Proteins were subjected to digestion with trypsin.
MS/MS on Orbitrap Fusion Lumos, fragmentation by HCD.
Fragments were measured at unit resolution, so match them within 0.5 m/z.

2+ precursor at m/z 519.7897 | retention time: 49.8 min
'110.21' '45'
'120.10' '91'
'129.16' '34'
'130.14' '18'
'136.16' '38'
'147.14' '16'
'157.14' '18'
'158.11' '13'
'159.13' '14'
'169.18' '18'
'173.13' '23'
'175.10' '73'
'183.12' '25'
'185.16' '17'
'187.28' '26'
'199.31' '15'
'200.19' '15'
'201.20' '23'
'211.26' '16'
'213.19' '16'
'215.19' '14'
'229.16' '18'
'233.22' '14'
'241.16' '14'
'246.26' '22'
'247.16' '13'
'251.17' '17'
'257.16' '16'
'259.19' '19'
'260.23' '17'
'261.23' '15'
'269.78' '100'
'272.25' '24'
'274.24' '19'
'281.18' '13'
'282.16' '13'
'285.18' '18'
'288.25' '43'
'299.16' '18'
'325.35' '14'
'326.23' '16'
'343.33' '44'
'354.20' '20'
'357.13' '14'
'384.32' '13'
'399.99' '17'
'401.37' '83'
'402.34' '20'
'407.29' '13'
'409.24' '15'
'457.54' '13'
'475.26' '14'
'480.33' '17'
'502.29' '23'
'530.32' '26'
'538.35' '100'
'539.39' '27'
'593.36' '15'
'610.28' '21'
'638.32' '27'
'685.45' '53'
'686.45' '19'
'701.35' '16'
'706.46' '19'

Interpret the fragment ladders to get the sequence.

The precursor has m/z 519.7897 and charge 2+, which gives a neutral mass of 1037.565 Da.

y ions, from the C-terminus, starting at water plus a proton (19.018):
y1 175.10: +156.08 = R
y2 288.25: +113.15 = L/I
y3 401.37: +113.12 = L/I
y4 538.35: +136.98 = H
y5 685.45: +147.10 = F
Step from the final y ion to the whole peptide (MH+): 353.12 = a gap, left open

Series: b; read from: N-terminus; start: a proton (1.007):
b? 241.16: +240.15 = a gap, left open
b? 354.20: +113.04 = L/I
b? 638.32: +284.12 = a gap that may be F + H, or H + M(+15.99), or K/Q + R (this step gives no order)
Remainder from the last b ion to MH+ minus water: 382.24 = a gap, left open

Sequence with mass gaps: <gap 240.15>LFHLLR. Mass does not tell L from I, so L stands for either.

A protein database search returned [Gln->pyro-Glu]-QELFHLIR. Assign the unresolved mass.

[Gln->pyro-Glu]-QE accounts for the 240.15 gap (calc. 240.075).
The whole peptide comes to 1037.566 Da, against 1037.565 measured.

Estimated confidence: very strong, 99%
Fragment ions: 110.21 H immonium; 120.10 F immonium; 157.14 y1-H2O; 175.10 y1; 213.19 a2; 241.16 b2; 269.78 y4++; 288.25 y2; 326.23 a3; 343.33 y5++; 354.20 b3; 384.32 y3-NH3; 401.37 y3; 402.34 y3 isotope; 538.35 y4; 539.39 y4 isotope; 638.32 b5; 685.45 y5; 686.45 y5 isotope